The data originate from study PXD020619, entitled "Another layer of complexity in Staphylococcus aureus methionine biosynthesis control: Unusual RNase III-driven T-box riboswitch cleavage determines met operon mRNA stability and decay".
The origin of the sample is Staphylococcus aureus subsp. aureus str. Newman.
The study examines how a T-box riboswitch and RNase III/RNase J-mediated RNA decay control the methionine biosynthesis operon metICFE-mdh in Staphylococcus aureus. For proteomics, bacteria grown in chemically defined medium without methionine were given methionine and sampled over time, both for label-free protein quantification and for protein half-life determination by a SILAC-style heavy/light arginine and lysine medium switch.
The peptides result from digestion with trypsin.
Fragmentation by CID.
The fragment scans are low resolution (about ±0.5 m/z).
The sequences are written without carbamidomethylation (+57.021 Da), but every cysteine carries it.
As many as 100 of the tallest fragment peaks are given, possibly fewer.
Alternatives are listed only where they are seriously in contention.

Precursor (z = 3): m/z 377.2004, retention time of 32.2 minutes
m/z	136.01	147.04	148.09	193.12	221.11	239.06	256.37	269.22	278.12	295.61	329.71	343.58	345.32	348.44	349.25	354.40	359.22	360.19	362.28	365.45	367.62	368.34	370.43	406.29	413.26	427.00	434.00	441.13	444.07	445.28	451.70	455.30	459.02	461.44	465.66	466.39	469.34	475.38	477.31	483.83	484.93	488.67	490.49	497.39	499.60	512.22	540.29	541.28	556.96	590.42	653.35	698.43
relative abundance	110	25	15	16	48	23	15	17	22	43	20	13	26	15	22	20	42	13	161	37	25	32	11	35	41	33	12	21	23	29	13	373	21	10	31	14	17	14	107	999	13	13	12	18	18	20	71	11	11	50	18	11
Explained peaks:
136.01	imm(Y)
221.11	b2
278.12	b3
345.32	y6(2+)
406.29	y3
413.26	a4
427.00	y7(2+)
441.13	b4
455.30	y8(2+)
477.31	y4
483.83	y9(2+)
540.29	b5
541.28	b5 isotope
590.42	y5
Interpretation: YGGYVLAHNK(+8.01)
Confidence in the match: 99%
Mods: a heavy SILAC label on K10 | Formula: C46[13C]6H76N12[15N]2O14 | Calculated mass: 1128.5807 Da | Organism: Staphylococcus aureus | Measured neutral mass: 1128.579 Da